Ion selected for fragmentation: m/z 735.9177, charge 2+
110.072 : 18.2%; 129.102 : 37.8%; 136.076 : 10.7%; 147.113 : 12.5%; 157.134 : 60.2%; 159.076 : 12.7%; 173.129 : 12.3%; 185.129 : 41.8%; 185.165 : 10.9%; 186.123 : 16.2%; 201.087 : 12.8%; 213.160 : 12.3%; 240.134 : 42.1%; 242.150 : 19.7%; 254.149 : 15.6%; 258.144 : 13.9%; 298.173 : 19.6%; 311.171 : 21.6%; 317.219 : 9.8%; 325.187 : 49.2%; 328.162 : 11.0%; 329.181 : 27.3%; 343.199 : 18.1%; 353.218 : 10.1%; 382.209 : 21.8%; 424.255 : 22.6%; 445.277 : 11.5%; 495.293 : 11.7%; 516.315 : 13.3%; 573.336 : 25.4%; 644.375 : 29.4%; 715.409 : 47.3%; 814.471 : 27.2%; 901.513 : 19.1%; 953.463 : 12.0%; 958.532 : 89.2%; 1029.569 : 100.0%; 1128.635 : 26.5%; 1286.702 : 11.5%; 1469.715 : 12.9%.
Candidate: AIGTVAGSVAAGAQAVK - very strong
Calculated monoisotopic mass: 1469.8202 Da; Mass error: +0.4 ppm; Bond coverage: 14 of 16; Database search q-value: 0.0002; Source protein: Trehalose-6-phosphate synthase (BJF96_g4977, A0A366NMT1); Position in protein: 488-504; Protein's organism: Verticillium dahliae; Neutral mass: 1469.821 Da; Residues whose order the peaks leave open: A1-I2, A15-V16
Assigned peaks: {"129.102": "y1-H2O", "147.113": "y1", "157.134": "a2", "159.076": "int GT", "185.129": "b2", "240.134": "int GTV-H2O", "242.150": "b3", "258.144": "int GTV", "317.219": "y3", "325.187": "b4-H2O", "328.162": "int AGAQ", "329.181": "int GTVA", "343.199": "b4", "424.255": "b5-H2O", "445.277": "y4", "495.293": "b6-H2O", "516.315": "y5", "573.336": "y6", "644.375": "y7", "715.409": "y8", "814.471": "y9", "901.513": "y10", "958.532": "y11", "1029.569": "y12", "1128.635": "y13", "1286.702": "y15"}

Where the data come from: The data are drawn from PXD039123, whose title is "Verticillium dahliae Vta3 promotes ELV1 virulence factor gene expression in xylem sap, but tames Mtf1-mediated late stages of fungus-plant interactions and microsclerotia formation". This sample is of Verticillium dahliae JR2 origin. The study examines how the transcription factor Vta3 of the tomato wilt fungus Verticillium dahliae controls virulence genes and the regulator Mtf1. For proteomics, GFP-Trap pull-downs from the wild type, a free-GFP strain and a Vta3-GFP strain tested whether Mtf1 co-purifies with Vta3. Experimental condition: strain: JR2; material: mycelium; medium: potato dextrose medium; time: 5 days growth; extract: GFP-Trap pull-down eluate. The enzyme used for digestion was trypsin. Source instrument: Q Exactive HF. Processing: isotope clusters collapsed and converted to charge 1; other peaks left as measured.